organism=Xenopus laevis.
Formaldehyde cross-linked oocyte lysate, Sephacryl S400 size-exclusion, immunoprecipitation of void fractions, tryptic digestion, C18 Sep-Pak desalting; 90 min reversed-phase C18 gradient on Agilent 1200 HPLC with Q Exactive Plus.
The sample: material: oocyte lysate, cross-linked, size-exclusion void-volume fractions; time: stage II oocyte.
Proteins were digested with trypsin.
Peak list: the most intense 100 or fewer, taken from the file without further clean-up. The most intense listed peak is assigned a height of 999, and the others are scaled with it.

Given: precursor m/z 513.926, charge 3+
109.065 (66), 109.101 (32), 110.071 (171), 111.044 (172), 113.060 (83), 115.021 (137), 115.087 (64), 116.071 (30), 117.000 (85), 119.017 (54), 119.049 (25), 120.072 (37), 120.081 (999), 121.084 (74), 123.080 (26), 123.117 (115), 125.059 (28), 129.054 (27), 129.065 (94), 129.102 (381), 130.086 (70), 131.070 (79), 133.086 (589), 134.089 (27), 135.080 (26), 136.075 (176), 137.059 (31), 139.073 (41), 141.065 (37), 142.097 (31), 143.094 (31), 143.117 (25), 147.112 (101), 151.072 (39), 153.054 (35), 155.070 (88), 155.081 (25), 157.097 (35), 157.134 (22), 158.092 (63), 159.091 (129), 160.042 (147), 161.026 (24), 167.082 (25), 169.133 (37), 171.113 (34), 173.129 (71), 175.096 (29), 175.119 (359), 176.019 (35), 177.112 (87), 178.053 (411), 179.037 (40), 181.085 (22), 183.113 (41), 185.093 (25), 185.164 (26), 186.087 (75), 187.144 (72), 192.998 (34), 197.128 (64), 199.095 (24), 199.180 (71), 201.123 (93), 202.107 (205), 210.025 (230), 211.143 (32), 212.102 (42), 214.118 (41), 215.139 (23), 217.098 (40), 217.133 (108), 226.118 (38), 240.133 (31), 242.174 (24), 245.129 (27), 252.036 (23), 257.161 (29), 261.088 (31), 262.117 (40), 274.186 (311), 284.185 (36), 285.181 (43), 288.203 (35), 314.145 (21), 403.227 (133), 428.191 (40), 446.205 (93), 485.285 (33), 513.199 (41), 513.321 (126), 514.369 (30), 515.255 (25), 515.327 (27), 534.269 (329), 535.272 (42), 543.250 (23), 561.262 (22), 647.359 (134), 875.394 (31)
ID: QTFSPFGQIMEVR [0.99]
Modifications: none | Formula: C69H106N18O20S | Monoisotopic mass: 1538.7551 Da | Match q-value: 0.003 | Precursor neutral mass: 1538.756 Da
Peaks accounted for: 120.081 (immonium F); 175.119 (y(1)); 534.269 (y(4)); 274.186 (y(2)); 647.359 (y(5)); 403.227 (y(3)); 446.205 (b(4)-H2O); 121.084 (immonium F 13C); 158.092 (y(1)-NH3); 212.102 (b(2)-H2O); 535.272 (y(4) 13C); 875.394 (b(8)-H2O); 257.161 (y(2)-NH3); 543.250 (b(5)-H2O); 561.262 (b(5))